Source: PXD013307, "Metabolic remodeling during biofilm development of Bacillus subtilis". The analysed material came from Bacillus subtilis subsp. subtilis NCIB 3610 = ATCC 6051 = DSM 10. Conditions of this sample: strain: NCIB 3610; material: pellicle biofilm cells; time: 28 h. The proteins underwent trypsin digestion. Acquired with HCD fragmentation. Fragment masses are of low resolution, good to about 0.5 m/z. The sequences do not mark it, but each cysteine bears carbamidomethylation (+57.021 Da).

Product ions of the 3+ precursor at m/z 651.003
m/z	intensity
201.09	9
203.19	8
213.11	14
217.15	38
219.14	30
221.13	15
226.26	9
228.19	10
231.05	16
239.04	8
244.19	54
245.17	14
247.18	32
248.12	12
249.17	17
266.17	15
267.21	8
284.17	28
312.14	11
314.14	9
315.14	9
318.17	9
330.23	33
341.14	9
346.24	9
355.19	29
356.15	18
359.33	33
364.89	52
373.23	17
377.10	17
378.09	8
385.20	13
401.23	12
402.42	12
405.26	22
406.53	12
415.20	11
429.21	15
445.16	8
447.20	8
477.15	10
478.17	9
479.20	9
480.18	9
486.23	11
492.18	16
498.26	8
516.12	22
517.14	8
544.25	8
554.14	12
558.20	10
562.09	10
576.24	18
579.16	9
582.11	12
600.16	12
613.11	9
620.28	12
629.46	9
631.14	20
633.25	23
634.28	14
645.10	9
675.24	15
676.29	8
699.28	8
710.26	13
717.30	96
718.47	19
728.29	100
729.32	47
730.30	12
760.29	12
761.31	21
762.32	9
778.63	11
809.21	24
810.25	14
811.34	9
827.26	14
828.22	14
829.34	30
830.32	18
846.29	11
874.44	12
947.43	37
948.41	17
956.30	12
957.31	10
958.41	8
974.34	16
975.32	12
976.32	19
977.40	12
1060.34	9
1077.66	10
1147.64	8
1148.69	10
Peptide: SELLATYLLTEPGADTEK
Certainty: secure, 99%
Also possible: n/a
Molecular formula: C86H139N19O32
Monoisotopic mass: 1949.9834 Da
Bonds covered: 8 of 17
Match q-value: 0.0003
From protein: 2,3-diketo-5-methylthiopentyl-1-phosphate enolase (mtnW, O31666)
Location: 2-19
Taxon: Bacillus subtilis
Residues whose order the peaks leave open: S1-E2, L4-L9, G13-A14, T16-K18
Fragment assignments: 217.15 [b2] | 312.14 [b3-H2O] | 330.23 [b3] | 359.33 [y7^2+] | 377.10 [y3] | 492.18 [y4] | 620.28 [y6] | 717.30 [y7] | 718.47 [y7 isotope] | 829.34 [b16-H2O^2+ or y8-NH3] | 846.29 [y8] | 947.43 [y9] | 948.41 [y9 isotope]